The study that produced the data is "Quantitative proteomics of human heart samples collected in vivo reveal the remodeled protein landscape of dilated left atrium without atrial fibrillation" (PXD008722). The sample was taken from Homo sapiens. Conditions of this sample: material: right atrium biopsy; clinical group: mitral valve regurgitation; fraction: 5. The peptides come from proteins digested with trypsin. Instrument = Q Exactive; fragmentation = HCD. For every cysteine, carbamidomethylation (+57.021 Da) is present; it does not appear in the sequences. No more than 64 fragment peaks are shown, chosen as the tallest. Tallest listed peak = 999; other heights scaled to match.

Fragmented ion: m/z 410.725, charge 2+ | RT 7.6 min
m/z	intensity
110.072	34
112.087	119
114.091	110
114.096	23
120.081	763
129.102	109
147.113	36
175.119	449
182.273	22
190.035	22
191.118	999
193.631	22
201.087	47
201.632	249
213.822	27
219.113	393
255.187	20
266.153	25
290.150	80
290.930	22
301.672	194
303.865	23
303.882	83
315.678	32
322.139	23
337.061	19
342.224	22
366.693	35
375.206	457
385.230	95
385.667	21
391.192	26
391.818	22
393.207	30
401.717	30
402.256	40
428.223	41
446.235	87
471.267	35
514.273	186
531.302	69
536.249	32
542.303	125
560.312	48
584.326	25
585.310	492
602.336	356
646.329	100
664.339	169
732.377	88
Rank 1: AFAEARR - 0.95
Molecular formula: C35H57N13O10
Matched intensity: 77%
Bonds covered: 5 of 6
From protein: Nexilin (NEXN, Q0ZGT2)
Interpreted peaks:
a2: 191.118
F immonium: 120.081
y5-NH3: 585.310
y6^2: 375.206
y1: 175.119
b2: 219.113
y5: 602.336
y5^2: 301.672
y4-NH3: 514.273
R-NH3 immonium: 112.087
b6: 646.329
y3-NH3: 385.230
y6-NH3: 732.377
b3: 290.150
y4: 531.302
int. AE: 201.087
int. AEAR: 428.223
y3: 402.256
y6-NH3^2: 366.693
prec-H2O^2: 401.717
y4^2: 266.153
y5-H2O: 584.326